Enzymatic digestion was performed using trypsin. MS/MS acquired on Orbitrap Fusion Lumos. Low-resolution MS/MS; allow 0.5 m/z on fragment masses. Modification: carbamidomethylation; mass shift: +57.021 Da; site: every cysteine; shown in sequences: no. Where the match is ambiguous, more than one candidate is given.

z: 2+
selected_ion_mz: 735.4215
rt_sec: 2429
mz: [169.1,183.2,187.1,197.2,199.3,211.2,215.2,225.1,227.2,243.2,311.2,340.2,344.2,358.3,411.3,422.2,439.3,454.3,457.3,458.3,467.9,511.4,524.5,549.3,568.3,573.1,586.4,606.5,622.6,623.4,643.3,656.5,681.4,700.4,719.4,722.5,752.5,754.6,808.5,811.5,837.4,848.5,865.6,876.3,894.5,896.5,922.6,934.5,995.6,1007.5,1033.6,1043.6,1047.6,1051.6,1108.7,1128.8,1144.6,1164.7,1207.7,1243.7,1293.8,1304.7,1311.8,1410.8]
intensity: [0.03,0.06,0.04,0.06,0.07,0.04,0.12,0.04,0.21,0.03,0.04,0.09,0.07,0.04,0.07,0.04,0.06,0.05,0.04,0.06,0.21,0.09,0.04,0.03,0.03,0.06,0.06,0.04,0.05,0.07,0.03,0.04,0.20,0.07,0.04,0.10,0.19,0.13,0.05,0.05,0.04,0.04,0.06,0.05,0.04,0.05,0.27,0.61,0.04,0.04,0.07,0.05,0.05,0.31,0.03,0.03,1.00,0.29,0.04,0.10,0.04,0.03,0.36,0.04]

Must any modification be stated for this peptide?
No.

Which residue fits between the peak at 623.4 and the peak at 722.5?
The gap comes to 99.1. The residue that fits is valine (V), residue mass 99.1.

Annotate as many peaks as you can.
623.4: y5; 722.5: y6 +V; 837.4: y7 +D; 934.5: y8 +P; 467.9: y8²⁺; 1144.6: y10 +PL; 1243.7: y11 +V; 227.2: b2 +IL; 199.3: a2

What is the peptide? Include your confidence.
ILVPLPDVAEFTR
Assignment confidence: firm

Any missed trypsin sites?
Missed sites: 0.

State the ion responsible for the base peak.
Ion y10 is the peak at m/z 1144.6: the last 10 residues (PLPDVAEFTR), charge 1+.

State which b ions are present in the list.
b2.